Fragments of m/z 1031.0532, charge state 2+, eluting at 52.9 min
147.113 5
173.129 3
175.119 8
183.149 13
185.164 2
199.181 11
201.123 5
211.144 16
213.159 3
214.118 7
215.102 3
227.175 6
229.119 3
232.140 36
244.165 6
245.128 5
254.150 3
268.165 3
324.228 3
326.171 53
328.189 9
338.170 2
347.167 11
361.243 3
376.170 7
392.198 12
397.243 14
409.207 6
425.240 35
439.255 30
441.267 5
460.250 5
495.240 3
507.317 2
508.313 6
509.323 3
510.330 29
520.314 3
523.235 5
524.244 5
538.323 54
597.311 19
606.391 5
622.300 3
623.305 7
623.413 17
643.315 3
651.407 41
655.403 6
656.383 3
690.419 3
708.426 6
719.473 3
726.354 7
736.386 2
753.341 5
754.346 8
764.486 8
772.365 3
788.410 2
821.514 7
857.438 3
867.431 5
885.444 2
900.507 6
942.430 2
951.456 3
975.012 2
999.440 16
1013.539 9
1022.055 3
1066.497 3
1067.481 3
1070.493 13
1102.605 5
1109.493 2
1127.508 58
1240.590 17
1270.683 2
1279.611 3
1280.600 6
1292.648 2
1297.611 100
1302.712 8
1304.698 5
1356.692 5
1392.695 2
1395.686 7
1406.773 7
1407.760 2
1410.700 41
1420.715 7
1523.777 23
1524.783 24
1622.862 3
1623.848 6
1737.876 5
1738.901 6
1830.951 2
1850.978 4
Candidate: LPLDVLIGLGAGSEEHIDGR (50%); LPLDVLLGLGAGSEEHIDGR (50%)
The I/L forms fit the peaks equally well.
Ions assigned for the leading candidate: 175.119 -> y1, 183.149 -> a2, 185.164 -> int VL-28, 199.181 -> int LI-28, 201.123 -> int LD-28, 211.144 -> b2, 213.159 -> int VL, 215.102 -> int DV, 227.175 -> int LI, 229.119 -> int LD, 232.140 -> y2, 324.228 -> b3, 326.171 -> int PLD, 328.189 -> int LDV, 347.167 -> y3, 425.240 -> int PLDV, 439.255 -> b4, 441.267 -> int LDVL, 460.250 -> y4, 510.330 -> a5, 520.314 -> b5-18, 538.323 -> b5, 597.311 -> y5, 623.413 -> a6, 651.407 -> b6, 726.354 -> y6, 764.486 -> b7, 821.514 -> b8, 942.430 -> y8, 999.440 -> y9, 1022.055 -> prec-18^2+, 1070.493 -> y10, 1109.493 -> y11-18, 1127.508 -> y11, 1240.590 -> y12, 1279.611 -> y13-18, 1297.611 -> y13, 1392.695 -> y14-18, 1410.700 -> y14, 1523.777 -> y15, 1524.783 -> y15 13C, 1622.862 -> y16, 1737.876 -> y17

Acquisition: Proteolytic enzyme: trypsin. MS instrument: Q Exactive.